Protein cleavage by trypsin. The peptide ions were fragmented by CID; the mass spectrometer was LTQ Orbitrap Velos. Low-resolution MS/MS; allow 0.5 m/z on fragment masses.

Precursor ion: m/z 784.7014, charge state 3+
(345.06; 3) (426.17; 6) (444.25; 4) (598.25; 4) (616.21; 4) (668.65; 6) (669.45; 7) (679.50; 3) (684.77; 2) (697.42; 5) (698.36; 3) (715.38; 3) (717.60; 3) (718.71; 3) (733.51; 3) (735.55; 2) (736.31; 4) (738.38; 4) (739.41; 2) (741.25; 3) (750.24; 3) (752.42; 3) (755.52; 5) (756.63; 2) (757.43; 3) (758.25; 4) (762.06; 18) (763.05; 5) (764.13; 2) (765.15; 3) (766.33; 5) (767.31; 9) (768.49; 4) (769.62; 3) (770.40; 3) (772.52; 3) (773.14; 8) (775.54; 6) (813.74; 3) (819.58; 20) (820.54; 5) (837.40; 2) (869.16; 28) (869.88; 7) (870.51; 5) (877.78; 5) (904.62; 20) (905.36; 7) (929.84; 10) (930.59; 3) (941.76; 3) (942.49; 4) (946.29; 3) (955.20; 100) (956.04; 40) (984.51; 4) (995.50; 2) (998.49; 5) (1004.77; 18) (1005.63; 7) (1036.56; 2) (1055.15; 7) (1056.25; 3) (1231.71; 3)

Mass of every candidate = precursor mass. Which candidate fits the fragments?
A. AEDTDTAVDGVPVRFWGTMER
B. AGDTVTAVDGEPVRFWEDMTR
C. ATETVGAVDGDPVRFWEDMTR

Selected: B, AGDTVTAVDGEPVRFWEDMTR. b and y ions matched: 2 for A, 17 for B and 5 for C.

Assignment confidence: 0.99
Assignments: 837.40: y6+ | 984.51: y7+ | 733.51: y11++ | 762.06: y12++ | 819.58: y13++ | 869.16: y14++ | 904.62: y15++ | 955.20: y16++ | 1004.77: y17++ | 1055.15: y18++ | 345.06: b4+ | 616.21: b7+ | 715.38: b8+ | 426.17: b5-H2O+